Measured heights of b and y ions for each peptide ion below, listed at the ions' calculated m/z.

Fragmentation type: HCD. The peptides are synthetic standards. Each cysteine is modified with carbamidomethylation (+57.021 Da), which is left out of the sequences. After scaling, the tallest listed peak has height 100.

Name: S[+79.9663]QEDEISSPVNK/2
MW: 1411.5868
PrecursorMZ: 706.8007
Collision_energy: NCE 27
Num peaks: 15
147.113 5 y1
261.156 24 y2
296.064 10 b2
360.224 2 y3
425.107 7 b3
457.277 56 y4
540.134 4 b4
544.309 35 y5
631.341 100 y6
669.176 8 b5
744.425 50 y7
869.292 2 b7
873.468 25 y8
988.495 65 y9
1117.537 39 y10

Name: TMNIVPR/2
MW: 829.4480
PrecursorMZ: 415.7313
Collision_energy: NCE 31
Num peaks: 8
175.119 6 y1
233.095 11 b2
272.172 15 y2
347.138 6 b3
371.240 19 y3
484.324 20 y4
598.367 100 y5
729.408 5 y6

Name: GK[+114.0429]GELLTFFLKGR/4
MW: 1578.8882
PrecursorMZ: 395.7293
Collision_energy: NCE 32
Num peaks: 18
175.119 7 y1
232.140 17 y2
237.163 3 y4++
300.167 17 b2
310.698 25 y5++
357.188 8 b3
360.235 34 y3
384.232 40 y6++
434.756 56 y7++
473.319 66 y4
486.231 12 b4
491.298 29 y8++
547.840 7 y9++
599.315 12 b5
620.388 100 y5
767.456 54 y6
868.504 54 y7
981.588 8 y8

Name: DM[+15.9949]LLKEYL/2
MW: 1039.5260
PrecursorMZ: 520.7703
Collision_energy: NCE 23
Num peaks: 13
132.102 83 y1
263.070 82 b2
295.165 24 y2
373.691 6 b6++
376.154 44 b3
424.208 4 y3
463.257 6 y7++
552.303 43 y4
617.333 7 b5
665.387 62 y5
746.375 57 b6
778.471 100 y6
909.439 91 b7

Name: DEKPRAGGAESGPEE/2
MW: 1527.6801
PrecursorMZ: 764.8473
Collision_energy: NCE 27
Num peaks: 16
245.077 4 b2
373.172 4 b3
374.156 70 y3
431.177 35 y4
518.209 22 y5
578.273 13 b12++
578.765 9 y12++
626.799 13 b13++
642.813 39 y13++
691.321 100 b14++
707.334 70 y14++
882.443 9 b9
1011.485 30 b10
1098.517 17 b11
1155.539 35 b12
1156.523 48 y12

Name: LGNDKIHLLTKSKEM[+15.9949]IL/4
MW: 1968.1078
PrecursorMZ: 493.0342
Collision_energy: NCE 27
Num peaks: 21
132.102 42 y1
171.113 13 b2
245.186 5 y2
389.714 13 b7++
400.183 3 b4
432.747 3 y7++
446.256 16 b8++
483.270 3 y8++
502.798 5 b9++
539.812 5 y9++
553.322 3 b10++
562.327 5 y14+++
575.650 47 b15+++
596.354 5 y10++
600.341 21 y15+++
613.345 61 b16+++
619.349 100 y16+++
664.884 3 y11++
736.391 5 y6
778.421 5 b7
862.972 5 b15++

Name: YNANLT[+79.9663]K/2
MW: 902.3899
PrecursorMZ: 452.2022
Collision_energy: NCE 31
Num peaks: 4
147.113 100 y1
278.114 52 b2
626.291 46 y5
740.334 32 y6

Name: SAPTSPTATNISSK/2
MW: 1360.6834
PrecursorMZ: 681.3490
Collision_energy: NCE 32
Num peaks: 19
147.113 10 y1
159.076 11 b2
234.145 12 y2
256.129 5 b3
321.177 15 y3
357.177 4 b4
434.261 4 y4
444.209 3 b5
459.748 20 y9++
503.264 13 y10++
548.304 6 y5
602.314 72 y12++
649.352 13 y6
720.389 10 y7
821.436 10 y8
918.489 100 y9
1005.521 57 y10
1106.569 27 y11
1203.622 11 y12

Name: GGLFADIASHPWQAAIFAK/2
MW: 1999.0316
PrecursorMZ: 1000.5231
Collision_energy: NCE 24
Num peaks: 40
147.113 17 y1
218.150 25 y2
228.134 8 b3
365.218 58 y3
375.203 6 b4
446.240 6 b5
478.302 19 y4
549.340 11 y5
561.267 17 b6
620.377 14 y6
674.351 17 b7
690.838 6 b13++
720.393 31 y13++
726.357 22 b14++
745.388 22 b8
748.435 6 y7
761.875 58 b15++
777.907 11 y14++
813.425 19 y15++
818.418 31 b16++
832.420 19 b9
886.960 25 y16++
891.952 19 b17++
927.470 19 b18++
934.515 6 y8
943.502 8 y17++
969.479 58 b10
1031.567 100 y9
1168.626 33 y10
1255.658 44 y11
1326.695 39 y12
1380.670 14 b13
1439.779 8 y13
1451.707 11 b14
1522.744 19 b15
1554.806 14 y14
1625.844 3 y15
1635.828 39 b16
1782.896 14 b17
1853.933 11 b18

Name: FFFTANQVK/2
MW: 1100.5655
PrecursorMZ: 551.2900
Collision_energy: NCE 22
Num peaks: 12
147.113 3 y1
246.181 1 y2
295.144 45 b2
404.222 10 y7++
442.213 7 b3
477.756 4 y8++
488.283 5 y4
543.260 3 b4
559.320 12 y5
660.367 30 y6
807.436 100 y7
954.504 6 y8

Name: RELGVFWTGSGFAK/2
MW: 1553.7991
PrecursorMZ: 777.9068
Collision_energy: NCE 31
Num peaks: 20
147.113 100 y1
218.150 74 y2
365.218 15 y3
422.240 15 y4
509.272 27 y5
555.325 36 b5
566.293 44 y6
567.291 11 b10++
595.801 10 b11++
667.341 35 y7
702.393 44 b6
704.854 10 b13++
888.473 57 b7
989.520 41 b8
1000.489 16 y9
1046.542 17 b9
1133.574 16 b10
1190.595 57 b11
1337.664 30 b12
1408.701 51 b13

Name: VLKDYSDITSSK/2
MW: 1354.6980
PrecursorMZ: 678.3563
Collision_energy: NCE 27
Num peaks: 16
147.113 3 y1
213.160 14 b2
234.145 4 y2
321.177 4 y3
341.255 4 b3
422.225 5 y4
456.282 11 b4
535.309 5 y5
572.280 100 y10++
619.345 5 b5
628.822 28 y11++
737.368 10 y7
821.404 4 b7
900.431 17 y8
1015.458 57 y9
1143.553 37 y10